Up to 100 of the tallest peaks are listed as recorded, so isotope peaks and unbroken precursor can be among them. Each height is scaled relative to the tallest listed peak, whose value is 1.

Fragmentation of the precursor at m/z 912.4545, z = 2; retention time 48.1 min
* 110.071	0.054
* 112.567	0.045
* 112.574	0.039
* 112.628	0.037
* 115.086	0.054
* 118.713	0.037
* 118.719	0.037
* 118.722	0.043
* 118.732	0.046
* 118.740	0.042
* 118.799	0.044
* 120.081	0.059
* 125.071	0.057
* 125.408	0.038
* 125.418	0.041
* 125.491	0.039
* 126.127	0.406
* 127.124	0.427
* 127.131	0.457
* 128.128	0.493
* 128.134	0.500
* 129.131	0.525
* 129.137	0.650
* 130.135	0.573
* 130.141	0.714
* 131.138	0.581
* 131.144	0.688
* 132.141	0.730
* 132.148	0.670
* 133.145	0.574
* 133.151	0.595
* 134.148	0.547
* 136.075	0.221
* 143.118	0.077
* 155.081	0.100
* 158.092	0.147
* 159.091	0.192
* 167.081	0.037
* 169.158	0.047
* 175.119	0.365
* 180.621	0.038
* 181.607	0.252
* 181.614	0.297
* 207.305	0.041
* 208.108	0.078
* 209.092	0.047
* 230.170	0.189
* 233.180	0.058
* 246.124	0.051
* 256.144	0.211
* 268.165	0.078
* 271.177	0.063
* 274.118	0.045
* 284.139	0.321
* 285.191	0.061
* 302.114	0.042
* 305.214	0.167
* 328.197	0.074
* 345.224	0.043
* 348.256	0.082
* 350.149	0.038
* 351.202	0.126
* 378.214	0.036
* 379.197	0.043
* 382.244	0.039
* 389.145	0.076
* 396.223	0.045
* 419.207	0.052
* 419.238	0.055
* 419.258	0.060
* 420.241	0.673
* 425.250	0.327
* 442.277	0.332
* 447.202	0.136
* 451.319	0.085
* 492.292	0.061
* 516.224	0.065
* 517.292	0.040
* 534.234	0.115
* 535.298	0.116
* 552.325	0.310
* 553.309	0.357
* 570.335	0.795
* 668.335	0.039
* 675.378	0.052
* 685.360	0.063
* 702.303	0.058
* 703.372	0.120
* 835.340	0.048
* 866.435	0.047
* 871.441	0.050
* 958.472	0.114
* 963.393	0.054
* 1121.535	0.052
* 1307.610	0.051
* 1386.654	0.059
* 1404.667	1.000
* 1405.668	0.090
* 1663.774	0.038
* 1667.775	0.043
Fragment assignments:
| m/z | ion |
|---|---|
| 1404.667 | y11 |
| 570.335 | y5 |
| 132.141 | reporter |
| 130.141 | reporter |
| 131.144 | reporter |
| 420.241 | b1 |
| 132.148 | reporter |
| 129.137 | reporter |
| 133.151 | reporter |
| 131.138 | reporter |
| 133.145 | reporter |
| 130.135 | reporter |
| 134.148 | reporter |
| 129.131 | reporter |
| 128.134 | reporter |
| 128.128 | reporter |
| 127.131 | reporter |
| 127.124 | reporter |
| 126.127 | reporter |
| 175.119 | y1 |
| 553.309 | y5-NH3 |
| 442.277 | y4 |
| 425.250 | y4-NH3 |
| 284.139 | internal PW |
| 136.075 | imm Y |
| 256.144 | internal PW-CO |
| 159.091 | imm W |
| 305.214 | cleaved tag |
| 158.092 | y1-NH3 |
| 447.202 | internal PWY |
| 703.372 | b3 |
| 534.234 | internal PWYS |
| 958.472 | y8 |
| 155.081 | internal PG |
| 1405.668 | y11 13C |
| 268.165 | internal PGL |
| 389.145 | internal SWD |
| 328.197 | y3-NH3 |
| 685.360 | y6 |
| 271.177 | y2-NH3 |
| 1386.654 | y11-H2O |
| 1121.535 | y9 |
| 675.378 | a3 |
| 1307.610 | y10 |
| 246.124 | internal SW-CO |
| 871.441 | y7 |
| 835.340 | internal PWYSWD |
| 866.435 | b4 |
| 274.118 | internal SW |
| 396.223 | internal QPGL |
| 345.224 | y3 |
| 302.114 | internal WD |
| 517.292 | b2 |
| 668.335 | y6-NH3 |
| 350.149 | internal WY |
Match: (tmtpro)-DPWYSWDQPGLR (99%)
Precursor error: -1.0 ppm
Intensity explained: 83%
Bonds covered: 10 of 11
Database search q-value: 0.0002
Species: Homo sapiens
Measured neutral mass: 1822.894 Da
Order not shown by the fragments: G10-L11

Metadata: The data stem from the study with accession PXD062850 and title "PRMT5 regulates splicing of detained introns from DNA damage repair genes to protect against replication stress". Organism(s): Homo sapiens. Sample details: material: Merkel cell carcinoma cells. Digest: trypsin. Note that the data were acquired on Orbitrap Eclipse with HCD fragmentation.